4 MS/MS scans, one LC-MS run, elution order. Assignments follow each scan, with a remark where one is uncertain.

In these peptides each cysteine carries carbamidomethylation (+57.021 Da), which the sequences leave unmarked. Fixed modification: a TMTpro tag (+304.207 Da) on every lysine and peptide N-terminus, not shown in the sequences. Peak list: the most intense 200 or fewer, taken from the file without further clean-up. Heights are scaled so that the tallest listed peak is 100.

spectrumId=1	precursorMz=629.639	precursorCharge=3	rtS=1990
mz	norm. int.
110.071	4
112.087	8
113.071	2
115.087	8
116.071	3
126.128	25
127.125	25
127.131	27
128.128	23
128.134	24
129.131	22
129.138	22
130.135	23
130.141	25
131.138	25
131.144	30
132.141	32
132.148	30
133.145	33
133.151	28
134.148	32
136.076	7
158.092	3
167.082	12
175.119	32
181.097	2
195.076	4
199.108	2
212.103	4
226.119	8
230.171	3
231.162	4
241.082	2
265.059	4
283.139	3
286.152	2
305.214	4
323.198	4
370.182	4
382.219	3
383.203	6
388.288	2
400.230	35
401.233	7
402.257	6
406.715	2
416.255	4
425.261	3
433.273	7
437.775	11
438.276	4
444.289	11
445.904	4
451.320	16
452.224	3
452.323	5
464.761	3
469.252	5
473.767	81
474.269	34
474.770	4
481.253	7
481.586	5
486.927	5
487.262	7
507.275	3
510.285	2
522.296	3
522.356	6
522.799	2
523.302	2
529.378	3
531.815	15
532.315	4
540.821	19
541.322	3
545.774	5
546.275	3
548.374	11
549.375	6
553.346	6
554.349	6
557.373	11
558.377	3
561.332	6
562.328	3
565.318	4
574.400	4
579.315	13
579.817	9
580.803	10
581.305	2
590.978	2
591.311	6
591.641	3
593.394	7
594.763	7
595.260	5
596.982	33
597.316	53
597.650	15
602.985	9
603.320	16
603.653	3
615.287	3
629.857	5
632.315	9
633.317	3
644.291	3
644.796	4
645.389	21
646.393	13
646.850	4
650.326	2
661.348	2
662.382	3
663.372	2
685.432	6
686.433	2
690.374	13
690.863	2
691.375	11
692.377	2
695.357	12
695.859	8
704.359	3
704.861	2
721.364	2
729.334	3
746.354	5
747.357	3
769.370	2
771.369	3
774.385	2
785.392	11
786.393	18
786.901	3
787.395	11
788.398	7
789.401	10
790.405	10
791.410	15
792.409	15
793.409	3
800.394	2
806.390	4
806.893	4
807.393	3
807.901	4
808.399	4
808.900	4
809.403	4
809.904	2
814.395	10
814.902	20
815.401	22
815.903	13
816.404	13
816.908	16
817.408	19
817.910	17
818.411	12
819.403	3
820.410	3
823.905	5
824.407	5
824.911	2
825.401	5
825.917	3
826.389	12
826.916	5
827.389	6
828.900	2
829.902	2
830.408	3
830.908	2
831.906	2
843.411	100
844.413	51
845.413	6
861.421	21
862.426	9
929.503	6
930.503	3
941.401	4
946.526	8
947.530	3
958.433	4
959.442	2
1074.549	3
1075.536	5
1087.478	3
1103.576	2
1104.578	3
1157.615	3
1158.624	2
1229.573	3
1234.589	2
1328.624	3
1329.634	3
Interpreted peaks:
- 175.119: y1+ +R
- 400.230: y3+ +PQ
- 231.162: b1++ +R
- 574.400: b2+ +L
- 416.255: b4++ +QE
- 946.526: b5+ +D
- 473.767: b5++
- 522.296: b6++ +P
- 1157.615: b7+ +N
- 579.315: b7++
- 158.092: y1-NH3+
- 286.152: y2-NH3+
- 382.219: y3-H2O+
- 383.203: y3-NH3+
- 469.252: y4-H3PO4+
- 632.315: y5-H3PO4+
- 746.354: y6-H3PO4+
- 843.411: y7-H3PO4+
- 958.433: y8-H3PO4+
- 1087.478: y9-H3PO4+
- 1328.624: y11-H3PO4+
- 557.373: b2-NH3+
- 685.432: b3-NH3+
- 929.503: b5-NH3+
- 464.761: b5-H2O++
- 695.357: b9-H3PO4++
- 596.982: precursor-H3PO4+++
- 112.087: Imm-R-NH3
- 136.076: Imm-Y
- 305.214: intact tag
- 126.128: tag reporter
- 127.125: tag reporter
- 127.131: tag reporter
- 128.128: tag reporter
- 128.134: tag reporter
- 129.131: tag reporter
- 129.138: tag reporter
- 130.135: tag reporter
- 130.141: tag reporter
- 131.138: tag reporter
- 131.144: tag reporter
- 132.141: tag reporter
- 132.148: tag reporter
- 133.145: tag reporter
- 133.151: tag reporter
- 134.148: tag reporter
- 401.233: y3+ isotope
- 474.269: b5++ isotope
- 474.770: b5++ 2nd isotope
- 522.799: b6++ isotope
- 523.302: b6++ 2nd isotope
- 558.377: b2-NH3+ isotope
- 579.817: b7++ isotope
- 597.316: precursor-H3PO4+++ isotope
- 597.650: precursor-H3PO4+++ 2nd isotope
- 633.317: y5-H3PO4+ isotope
- 686.433: b3-NH3+ isotope
- 695.859: b9-H3PO4++ isotope
- 747.357: y6-H3PO4+ isotope
- 844.413: y7-H3PO4+ isotope
- 845.413: y7-H3PO4+ 2nd isotope
- 930.503: b5-NH3+ isotope
- 947.530: b5+ isotope
- 959.442: y8-H3PO4+ isotope
- 1158.624: b7+ isotope
- 1329.634: y11-H3PO4+ isotope
Proposed sequence: RLQEDPNYS[Phospho]PQR (99%)
Modifications: phosphorylation on S9
Chemical formula: C71[13C]7H125N22[15N]2O28P
Neutral mass: 1885.895 Da

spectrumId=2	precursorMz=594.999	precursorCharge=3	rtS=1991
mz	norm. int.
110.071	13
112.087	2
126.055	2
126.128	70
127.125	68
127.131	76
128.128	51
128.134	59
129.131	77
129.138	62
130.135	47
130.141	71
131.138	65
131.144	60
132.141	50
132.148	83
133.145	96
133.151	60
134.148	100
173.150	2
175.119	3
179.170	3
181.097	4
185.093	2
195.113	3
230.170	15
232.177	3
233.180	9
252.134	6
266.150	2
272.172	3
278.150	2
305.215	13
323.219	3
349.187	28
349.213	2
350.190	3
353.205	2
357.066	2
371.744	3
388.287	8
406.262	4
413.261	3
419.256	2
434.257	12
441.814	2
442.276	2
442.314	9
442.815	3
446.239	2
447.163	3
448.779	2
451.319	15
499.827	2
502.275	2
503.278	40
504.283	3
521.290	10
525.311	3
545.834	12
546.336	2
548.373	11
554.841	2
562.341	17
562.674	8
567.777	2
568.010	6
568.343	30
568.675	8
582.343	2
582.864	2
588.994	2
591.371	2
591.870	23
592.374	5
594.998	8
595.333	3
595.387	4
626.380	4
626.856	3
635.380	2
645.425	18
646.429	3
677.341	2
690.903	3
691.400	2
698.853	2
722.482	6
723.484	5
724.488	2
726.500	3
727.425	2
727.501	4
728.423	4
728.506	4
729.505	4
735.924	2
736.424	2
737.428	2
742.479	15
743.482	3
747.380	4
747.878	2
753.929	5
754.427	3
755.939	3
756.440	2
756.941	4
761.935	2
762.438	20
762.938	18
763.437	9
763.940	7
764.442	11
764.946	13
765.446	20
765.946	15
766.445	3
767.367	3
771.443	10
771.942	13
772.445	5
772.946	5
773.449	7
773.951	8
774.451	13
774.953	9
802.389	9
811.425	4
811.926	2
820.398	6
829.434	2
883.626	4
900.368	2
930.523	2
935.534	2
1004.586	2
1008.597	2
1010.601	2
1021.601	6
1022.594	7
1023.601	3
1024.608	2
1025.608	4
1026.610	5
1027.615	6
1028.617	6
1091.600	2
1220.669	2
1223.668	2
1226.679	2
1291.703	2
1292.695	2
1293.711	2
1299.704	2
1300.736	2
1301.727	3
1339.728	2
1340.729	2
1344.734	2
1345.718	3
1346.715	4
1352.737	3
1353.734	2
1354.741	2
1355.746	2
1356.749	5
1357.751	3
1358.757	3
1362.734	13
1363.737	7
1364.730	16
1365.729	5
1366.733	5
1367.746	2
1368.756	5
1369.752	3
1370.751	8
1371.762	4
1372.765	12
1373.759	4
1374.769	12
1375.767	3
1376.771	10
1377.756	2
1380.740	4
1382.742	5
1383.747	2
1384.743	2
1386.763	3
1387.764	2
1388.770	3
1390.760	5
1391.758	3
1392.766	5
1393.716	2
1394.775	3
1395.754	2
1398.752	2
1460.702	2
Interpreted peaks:
- 451.319: y1+ +K
- 883.626: y2+ +K
- 442.314: y2++
- 499.827: y3++ +D
- 591.870: y5++ +PS
- 434.257: b1+ +E
- 900.368: b5+
- 582.864: y5-H2O++
- 626.380: y6-H3PO4++
- 503.278: b2-H3PO4+
- 802.389: b5-H3PO4+
- 406.262: a1+
- 562.341: precursor-H3PO4+++
- 588.994: precursor-H2O+++
- 594.998: precursor+++
- 305.215: intact tag
- 126.128: tag reporter
- 127.125: tag reporter
- 127.131: tag reporter
- 128.128: tag reporter
- 128.134: tag reporter
- 129.131: tag reporter
- 129.138: tag reporter
- 130.135: tag reporter
- 130.141: tag reporter
- 131.138: tag reporter
- 131.144: tag reporter
- 132.141: tag reporter
- 132.148: tag reporter
- 133.145: tag reporter
- 133.151: tag reporter
- 134.148: tag reporter
- 442.815: y2++ isotope
- 504.283: b2-H3PO4+ isotope
- 562.674: precursor-H3PO4+++ isotope
- 592.374: y5++ isotope
- 595.333: precursor+++ isotope
Proposed sequence: ES[Phospho]PSDKK (80%) or ESPS[Phospho]DKK (20%)
The doubt is over which residue is modified.
Neutral mass: 1781.975 Da

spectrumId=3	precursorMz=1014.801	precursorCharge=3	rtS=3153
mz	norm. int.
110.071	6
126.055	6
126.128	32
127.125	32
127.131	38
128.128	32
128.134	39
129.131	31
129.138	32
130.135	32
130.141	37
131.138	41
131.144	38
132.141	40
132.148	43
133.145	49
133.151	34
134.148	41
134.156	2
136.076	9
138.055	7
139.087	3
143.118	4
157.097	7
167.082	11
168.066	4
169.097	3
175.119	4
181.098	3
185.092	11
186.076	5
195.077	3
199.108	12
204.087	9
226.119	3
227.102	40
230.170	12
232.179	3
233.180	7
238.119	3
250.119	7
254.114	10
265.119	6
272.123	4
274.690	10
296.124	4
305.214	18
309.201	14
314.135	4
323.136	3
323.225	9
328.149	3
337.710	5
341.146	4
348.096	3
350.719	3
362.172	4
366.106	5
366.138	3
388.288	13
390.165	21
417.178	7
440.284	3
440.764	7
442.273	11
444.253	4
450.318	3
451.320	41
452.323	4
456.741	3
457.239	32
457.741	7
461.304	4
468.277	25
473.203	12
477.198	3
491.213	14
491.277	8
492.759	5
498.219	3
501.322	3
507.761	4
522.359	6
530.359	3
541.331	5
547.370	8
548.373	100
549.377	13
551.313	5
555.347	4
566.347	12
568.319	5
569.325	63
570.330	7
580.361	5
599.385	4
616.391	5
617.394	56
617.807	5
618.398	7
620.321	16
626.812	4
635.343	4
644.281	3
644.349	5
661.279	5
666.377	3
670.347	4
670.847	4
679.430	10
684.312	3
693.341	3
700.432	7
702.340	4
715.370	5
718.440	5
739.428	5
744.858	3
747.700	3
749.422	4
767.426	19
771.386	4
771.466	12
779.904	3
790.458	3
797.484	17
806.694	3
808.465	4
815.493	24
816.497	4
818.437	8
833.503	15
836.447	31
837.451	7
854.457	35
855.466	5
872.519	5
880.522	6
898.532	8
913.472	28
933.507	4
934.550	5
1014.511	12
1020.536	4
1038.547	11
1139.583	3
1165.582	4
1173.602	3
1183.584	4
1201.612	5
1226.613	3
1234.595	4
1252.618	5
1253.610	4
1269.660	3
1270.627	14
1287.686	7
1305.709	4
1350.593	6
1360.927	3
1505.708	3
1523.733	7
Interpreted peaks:
- 451.320: y1+ +K
- 548.373: y2+ +P
- 274.690: y2++
- 715.370: y3+ +S[Phospho]
- 913.472: y5+ +PT
- 457.239: y5++
- 507.761: y6++ +T
- 702.340: y9++ +PEY
- 468.277: b1+ +Y
- 569.325: b2+ +T
- 666.377: b3+ +P
- 767.426: b4+ +T
- 854.457: b5+ +S
- 1038.547: b7+ +PS
- 1201.612: b8+ +Y
- 530.359: y2-H2O+
- 617.394: y3-H3PO4+
- 309.201: y3-H3PO4++
- 718.440: y4-H3PO4+
- 815.493: y5-H3PO4+
- 1305.709: y9-H3PO4+
- 693.341: y9-H2O++
- 551.313: b2-H2O+
- 836.447: b5-H2O+
- 933.507: b6-H2O+
- 1020.536: b7-H2O+
- 1183.584: b8-H2O+
- 1270.627: b9-H3PO4+
- 1350.593: b9-H2O+
- 440.284: a1+
- 541.331: a2+
- 739.428: a4+
- 1173.602: a8+
- 157.097: int. SP-CO
- 167.082: int. SP-H2O
- 181.098: int. TP-H2O
- 185.092: int. SP
- 199.108: int. TP
- 227.102: int. PE
- 254.114: int. SPS-H2O
- 265.119: int. YT
- 272.123: int. SPS
- 296.124: int. SPE-H2O
- 314.135: int. SPE
- 348.096: int. PTS[Phospho]-H2O
- 362.172: int. YTP
- 366.106: int. PTS[Phospho]
- 390.165: int. PEY
- 477.198: int. SPEY
- 491.213: int. PEYT
- 498.219: int. PSSPE
- 661.279: int. PSSPEY
- 136.076: Imm-Y
- 305.214: intact tag
- 126.128: tag reporter
- 127.125: tag reporter
- 127.131: tag reporter
- 128.128: tag reporter
- 128.134: tag reporter
- 129.131: tag reporter
- 129.138: tag reporter
- 130.135: tag reporter
- 130.141: tag reporter
- 131.138: tag reporter
- 131.144: tag reporter
- 132.141: tag reporter
- 132.148: tag reporter
- 133.145: tag reporter
- 133.151: tag reporter
- 134.148: tag reporter
- 134.156: tag reporter
- 452.323: y1+ isotope
- 457.741: y5++ isotope
- 549.377: y2+ isotope
- 570.330: b2+ isotope
- 618.398: y3-H3PO4+ isotope
- 816.497: y5-H3PO4+ isotope
- 837.451: b5-H2O+ isotope
- 855.466: b5+ isotope
Proposed sequence: YTPTSPSYS[Phospho]PSSPEYTPTS[Phospho]PK (65%) or YTPTSPSYSPSS[Phospho]PEYTPTS[Phospho]PK (25%) or YTPTSPSYSPS[Phospho]SPEYTPTS[Phospho]PK (5%)
The doubt is over which residue is modified.
Neutral mass: 3041.381 Da

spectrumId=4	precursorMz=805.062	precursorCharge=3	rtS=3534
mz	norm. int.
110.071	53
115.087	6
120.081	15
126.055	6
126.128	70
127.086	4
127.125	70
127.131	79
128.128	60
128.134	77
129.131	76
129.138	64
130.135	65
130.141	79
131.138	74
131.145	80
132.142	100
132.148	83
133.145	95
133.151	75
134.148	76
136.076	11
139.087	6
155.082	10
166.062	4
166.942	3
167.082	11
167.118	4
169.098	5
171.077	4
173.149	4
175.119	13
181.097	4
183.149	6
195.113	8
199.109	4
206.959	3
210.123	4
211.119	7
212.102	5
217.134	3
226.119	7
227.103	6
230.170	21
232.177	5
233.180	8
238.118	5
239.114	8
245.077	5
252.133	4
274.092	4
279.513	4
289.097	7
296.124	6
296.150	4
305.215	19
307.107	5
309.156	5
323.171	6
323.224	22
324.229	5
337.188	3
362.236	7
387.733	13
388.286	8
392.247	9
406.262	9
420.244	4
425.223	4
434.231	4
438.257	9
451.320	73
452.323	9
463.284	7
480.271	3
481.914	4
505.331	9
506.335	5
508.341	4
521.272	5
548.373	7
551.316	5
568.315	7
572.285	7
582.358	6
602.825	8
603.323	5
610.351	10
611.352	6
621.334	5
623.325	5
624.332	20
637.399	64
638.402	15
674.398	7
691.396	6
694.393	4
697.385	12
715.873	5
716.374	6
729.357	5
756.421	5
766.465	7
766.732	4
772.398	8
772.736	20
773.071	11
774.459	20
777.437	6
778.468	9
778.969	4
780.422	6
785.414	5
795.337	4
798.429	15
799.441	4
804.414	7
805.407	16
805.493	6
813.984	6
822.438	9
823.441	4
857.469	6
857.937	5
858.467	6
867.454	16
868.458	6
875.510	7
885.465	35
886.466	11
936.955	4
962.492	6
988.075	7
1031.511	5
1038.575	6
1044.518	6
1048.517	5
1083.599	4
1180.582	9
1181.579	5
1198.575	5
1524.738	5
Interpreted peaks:
- 451.320: y1+ +K
- 637.399: y2+ +W
- 774.459: y3+ +H
- 387.733: y3++
- 875.510: y4+ +T
- 438.257: y4++
- 1038.575: y5+ +Y
- 568.315: y6++ +P
- 406.262: b1+ +T
- 463.284: b2+ +G
- 610.351: b3+ +F
- 697.385: b4+ +S
- 798.429: b5+ +T
- 885.465: b6+ +S
- 602.825: y7-H3PO4++
- 715.873: y9-H3PO4++
- 780.422: b5-H2O+
- 867.454: b6-H2O+
- 1180.582: b9-H3PO4+
- 582.358: a3+
- 857.469: a6+
- 772.398: precursor-H3PO4+++
- 199.109: int. PE-CO
- 211.119: int. TH-CO
- 227.103: int. PE
- 239.114: int. TH
- 110.071: Imm-H
- 120.081: Imm-F
- 136.076: Imm-Y
- 305.215: intact tag
- 126.128: tag reporter
- 127.125: tag reporter
- 127.131: tag reporter
- 128.128: tag reporter
- 128.134: tag reporter
- 129.131: tag reporter
- 129.138: tag reporter
- 130.135: tag reporter
- 130.141: tag reporter
- 131.138: tag reporter
- 131.145: tag reporter
- 132.142: tag reporter
- 132.148: tag reporter
- 133.145: tag reporter
- 133.151: tag reporter
- 134.148: tag reporter
- 452.323: y1+ isotope
- 603.323: y7-H3PO4++ isotope
- 611.352: b3+ isotope
- 638.402: y2+ isotope
- 716.374: y9-H3PO4++ isotope
- 772.736: precursor-H3PO4+++ isotope
- 773.071: precursor-H3PO4+++ 2nd isotope
- 858.467: a6+ isotope
- 868.458: b6-H2O+ isotope
- 886.466: b6+ isotope
- 1181.579: b9-H3PO4+ isotope
Proposed sequence: TGFSTSPES[Phospho]PYTHWK (99%)
Modifications: phosphorylation on S9
Chemical formula: C95[13C]14H160N21[15N]4O34P
Neutral mass: 2412.164 Da

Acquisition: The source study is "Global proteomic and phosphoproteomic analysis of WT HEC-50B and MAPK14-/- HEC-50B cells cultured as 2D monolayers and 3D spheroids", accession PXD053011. Sample species: Homo sapiens. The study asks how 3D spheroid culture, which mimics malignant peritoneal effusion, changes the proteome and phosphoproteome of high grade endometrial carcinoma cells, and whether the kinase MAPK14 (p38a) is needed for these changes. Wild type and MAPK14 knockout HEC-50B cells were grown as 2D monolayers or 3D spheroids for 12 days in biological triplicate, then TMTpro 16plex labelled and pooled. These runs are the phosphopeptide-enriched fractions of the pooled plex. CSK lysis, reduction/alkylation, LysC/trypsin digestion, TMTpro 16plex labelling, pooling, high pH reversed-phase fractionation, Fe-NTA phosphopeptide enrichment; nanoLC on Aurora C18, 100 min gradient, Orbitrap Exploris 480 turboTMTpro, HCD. Experimental condition: strain: HEC-50B; material: cells; time: 12 days culture; extract: phosphopeptides (Fe-NTA enrichment); mixed conditions: wild type and MAPK14 knockout, 2D monolayer and 3D spheroid; fraction: 1. Protease used: trypsin. Tandem mass spectra were obtained on Orbitrap Exploris 480 by means of HCD fragmentation.